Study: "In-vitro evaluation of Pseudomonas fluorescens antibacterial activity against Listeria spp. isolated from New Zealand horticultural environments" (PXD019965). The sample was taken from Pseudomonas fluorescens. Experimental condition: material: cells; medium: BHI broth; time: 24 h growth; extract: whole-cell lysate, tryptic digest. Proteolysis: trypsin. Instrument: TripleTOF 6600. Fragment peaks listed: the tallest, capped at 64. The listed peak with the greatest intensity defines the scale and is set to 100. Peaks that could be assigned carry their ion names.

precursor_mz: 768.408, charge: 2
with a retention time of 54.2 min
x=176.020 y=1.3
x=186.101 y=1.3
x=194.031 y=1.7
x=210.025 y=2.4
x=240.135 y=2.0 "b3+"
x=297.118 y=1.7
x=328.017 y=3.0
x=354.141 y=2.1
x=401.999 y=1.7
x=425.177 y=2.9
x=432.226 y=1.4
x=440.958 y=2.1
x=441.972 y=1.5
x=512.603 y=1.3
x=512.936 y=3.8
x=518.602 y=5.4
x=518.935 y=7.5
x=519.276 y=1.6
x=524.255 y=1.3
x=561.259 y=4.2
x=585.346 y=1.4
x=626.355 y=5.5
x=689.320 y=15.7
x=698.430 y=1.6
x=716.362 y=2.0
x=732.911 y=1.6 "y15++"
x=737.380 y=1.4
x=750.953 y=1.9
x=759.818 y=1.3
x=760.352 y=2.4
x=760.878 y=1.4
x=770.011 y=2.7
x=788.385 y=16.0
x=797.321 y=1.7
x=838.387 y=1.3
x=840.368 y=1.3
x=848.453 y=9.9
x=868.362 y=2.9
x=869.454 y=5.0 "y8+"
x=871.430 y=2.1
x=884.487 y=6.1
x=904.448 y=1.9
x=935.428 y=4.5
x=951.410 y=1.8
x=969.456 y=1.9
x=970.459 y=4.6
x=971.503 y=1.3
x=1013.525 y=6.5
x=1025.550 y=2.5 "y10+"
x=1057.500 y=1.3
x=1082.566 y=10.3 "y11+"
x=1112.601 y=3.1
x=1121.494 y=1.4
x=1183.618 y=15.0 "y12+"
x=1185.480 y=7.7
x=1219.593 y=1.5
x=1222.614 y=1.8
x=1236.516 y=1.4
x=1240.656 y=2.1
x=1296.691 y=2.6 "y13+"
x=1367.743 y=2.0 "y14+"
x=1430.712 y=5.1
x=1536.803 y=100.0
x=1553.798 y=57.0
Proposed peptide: APALTGGVNSAITHAR
ID confidence: 90%
Runners-up: none
Mods: none | Molecular formula: C65H110N22O21 | Share of listed intensity explained: 11% | Cleavages seen: 7 of 15 | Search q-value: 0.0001 | Neutral mass: 1534.801 Da